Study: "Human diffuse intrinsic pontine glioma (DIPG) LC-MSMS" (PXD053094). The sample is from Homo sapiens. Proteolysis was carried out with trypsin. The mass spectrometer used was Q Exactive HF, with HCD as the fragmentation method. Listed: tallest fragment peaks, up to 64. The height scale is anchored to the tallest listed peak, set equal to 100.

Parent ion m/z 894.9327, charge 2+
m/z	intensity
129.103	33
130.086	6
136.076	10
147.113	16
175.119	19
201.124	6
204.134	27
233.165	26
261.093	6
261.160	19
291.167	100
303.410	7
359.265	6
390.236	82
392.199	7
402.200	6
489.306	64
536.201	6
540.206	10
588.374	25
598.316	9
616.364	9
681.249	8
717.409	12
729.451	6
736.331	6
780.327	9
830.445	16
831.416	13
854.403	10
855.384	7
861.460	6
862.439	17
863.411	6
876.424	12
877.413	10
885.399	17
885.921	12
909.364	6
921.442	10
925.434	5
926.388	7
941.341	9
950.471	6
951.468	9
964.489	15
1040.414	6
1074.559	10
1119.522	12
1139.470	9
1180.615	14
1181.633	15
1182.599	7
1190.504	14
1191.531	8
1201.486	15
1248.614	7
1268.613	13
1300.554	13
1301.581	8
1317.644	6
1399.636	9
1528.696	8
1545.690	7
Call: FIMESGAKGC(triox)EVVVSGK
Reliability: probable
Next best: n/a
Formula: C75H125N19O27S2; Theoretical neutral mass: 1787.8434 Da; Precursor error: +4.2 ppm; Matched intensity: 56%; Taxon: Homo sapiens; Precursor neutral mass: 1787.851 Da; Order not shown by the fragments: F1-I2, S5-A7
Marked peaks: y1-H2O (129.103); y1-NH3 (130.086); y1 (147.113); y2 (204.134); a2 (233.165); b2 (261.160); y3 (291.167); y4 (390.236); b3 (392.199); y5 (489.306); y6 (588.374); y7 (717.409); b7 (736.331); precursor-H2O++ (885.921); b9 (921.442); y9 (925.434); b11 (1201.486); y13 (1268.613); b12 (1300.554); b13 (1399.636); y15 (1528.696)